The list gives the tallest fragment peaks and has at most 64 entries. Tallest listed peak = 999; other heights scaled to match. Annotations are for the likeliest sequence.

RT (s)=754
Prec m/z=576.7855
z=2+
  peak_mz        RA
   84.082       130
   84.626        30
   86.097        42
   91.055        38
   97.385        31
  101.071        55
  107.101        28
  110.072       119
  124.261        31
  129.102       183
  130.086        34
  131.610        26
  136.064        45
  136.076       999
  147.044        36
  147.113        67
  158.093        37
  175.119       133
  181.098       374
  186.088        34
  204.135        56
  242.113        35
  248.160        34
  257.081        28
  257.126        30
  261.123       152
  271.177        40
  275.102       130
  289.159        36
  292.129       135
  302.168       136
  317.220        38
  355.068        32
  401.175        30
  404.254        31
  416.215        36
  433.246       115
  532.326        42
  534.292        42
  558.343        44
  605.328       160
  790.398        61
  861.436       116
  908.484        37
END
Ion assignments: {"y1 +K": 147.113, "y2 +T": 248.160, "y4 +GQ": 433.246, "y5 +T": 534.292, "y6 +A": 605.328, "y8 +GQ": 790.398, "y9 +A": 861.436, "b2 +YQ": 292.129, "y1-H2O": 129.102, "y1-NH3": 130.086, "y4-NH3": 416.215, "b2-NH3": 275.102, "internal-GQ-CO": 158.093, "internal-GQ": 186.088, "internal-QAG": 257.126, "imm K-NH3": 84.082, "imm Q": 101.071, "imm Y": 136.076}
Proposed sequence: YQAGQATGQTK
Reliability: 0.99
Modified residues: none; Precursor mass error: -0.6 ppm; Intensity explained: 59%; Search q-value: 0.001; Precursor neutral mass: 1151.556 Da; Termini: one end was not made by the enzyme; Residues whose order the peaks leave open: Y1-Q2, G4-Q5, G8-Q9

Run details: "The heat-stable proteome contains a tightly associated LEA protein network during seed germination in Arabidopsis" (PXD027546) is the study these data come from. The sample material stems from Arabidopsis thaliana. The sample: strain: Col-0; genotype: wild type; extract: heat-stable protein fraction. Cleaved with trypsin. The instrument was Q Exactive HF, and the fragmentation method was HCD.